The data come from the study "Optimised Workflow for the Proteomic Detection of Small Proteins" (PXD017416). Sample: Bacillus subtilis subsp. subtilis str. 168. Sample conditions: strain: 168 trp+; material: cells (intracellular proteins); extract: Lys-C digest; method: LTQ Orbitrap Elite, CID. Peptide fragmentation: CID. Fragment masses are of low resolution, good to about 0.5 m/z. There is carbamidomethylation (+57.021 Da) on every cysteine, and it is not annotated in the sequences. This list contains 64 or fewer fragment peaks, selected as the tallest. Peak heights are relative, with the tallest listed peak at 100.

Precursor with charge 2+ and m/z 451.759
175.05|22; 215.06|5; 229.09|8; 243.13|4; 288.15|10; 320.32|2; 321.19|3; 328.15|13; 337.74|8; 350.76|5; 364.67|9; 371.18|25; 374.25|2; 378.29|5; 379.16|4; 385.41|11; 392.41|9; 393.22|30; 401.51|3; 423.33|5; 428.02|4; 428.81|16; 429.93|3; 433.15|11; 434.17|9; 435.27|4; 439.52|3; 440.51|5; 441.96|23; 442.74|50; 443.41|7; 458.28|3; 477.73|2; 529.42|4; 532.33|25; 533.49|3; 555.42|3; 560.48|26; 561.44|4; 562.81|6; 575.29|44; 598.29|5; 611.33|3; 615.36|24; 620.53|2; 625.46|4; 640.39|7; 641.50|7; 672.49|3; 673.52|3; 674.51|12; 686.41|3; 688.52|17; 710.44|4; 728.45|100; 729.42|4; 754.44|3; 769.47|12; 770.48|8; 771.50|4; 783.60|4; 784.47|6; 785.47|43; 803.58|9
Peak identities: 728.45 [b6]; 442.74 [p-H2O 2+]; 785.47 [b7]; 393.22 [b7 2+ or y7-H2O 2+]; 371.18 [b3]; 532.33 [y5]; 615.36 [b5]; 175.05 [y2]; 688.52 [y6]; 288.15 [y3]; 803.58 [y7]; 215.06 [b2]; 598.29 [b5-NH3]; 729.42 [b6 iso1]; 710.44 [b6-H2O]; 533.49 [y5 iso1]
Likeliest peptide: VDRPFLGV
Confidence: very strong, 99%
Modified residues: none
Molecular formula: C42H67N11O11
Monoisotopic mass: 901.5022 Da
Cleavages seen: 6 of 7
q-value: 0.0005
Cleavage: one end was not made by the enzyme